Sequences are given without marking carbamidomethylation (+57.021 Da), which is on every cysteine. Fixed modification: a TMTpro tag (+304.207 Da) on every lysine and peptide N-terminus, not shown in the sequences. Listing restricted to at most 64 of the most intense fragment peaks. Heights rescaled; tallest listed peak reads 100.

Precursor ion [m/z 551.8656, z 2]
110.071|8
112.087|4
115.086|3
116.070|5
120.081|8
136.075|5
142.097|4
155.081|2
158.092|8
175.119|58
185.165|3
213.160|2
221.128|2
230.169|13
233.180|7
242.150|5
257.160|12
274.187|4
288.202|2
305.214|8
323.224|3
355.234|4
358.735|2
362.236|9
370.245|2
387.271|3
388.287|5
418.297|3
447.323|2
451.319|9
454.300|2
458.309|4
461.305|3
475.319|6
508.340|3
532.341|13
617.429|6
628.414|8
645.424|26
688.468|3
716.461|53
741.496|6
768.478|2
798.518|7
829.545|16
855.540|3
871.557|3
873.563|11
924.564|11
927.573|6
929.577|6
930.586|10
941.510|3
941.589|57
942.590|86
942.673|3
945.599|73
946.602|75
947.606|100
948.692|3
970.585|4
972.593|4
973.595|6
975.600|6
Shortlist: {"GIGLAIVR": 0.99}
PTMs: only the fixed ones
Elemental formula: C44[13C]7H92N12[15N]2O12
Calculated monoisotopic mass: 1101.7195 Da
Precursor error: -2.6 ppm
Cleavages seen: 7 of 7
Protein match: Carbonyl reductase [NADPH] 1 (CBR1, P16152)
Location: 16-23
Organism: Homo sapiens
Fragment assignments: y1 175.119, y2 274.187, y3 387.271, y4 458.309, y6 628.414, y7 741.496, b1 362.236, b2 475.319, b3 532.341, b4 645.424, b5 716.461, b6 829.545, y1-NH3 158.092, y2-NH3 257.160, y3-NH3 370.245, a2 447.323, a4 617.429, a5 688.468, int GLA 242.150, int IGLA 355.234, imm(R-NH3) 112.087, cleaved tag 305.214

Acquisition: Sampled organism(s): Homo sapiens. Digest: trypsin. Run on Orbitrap Exploris 480, fragmented with HCD.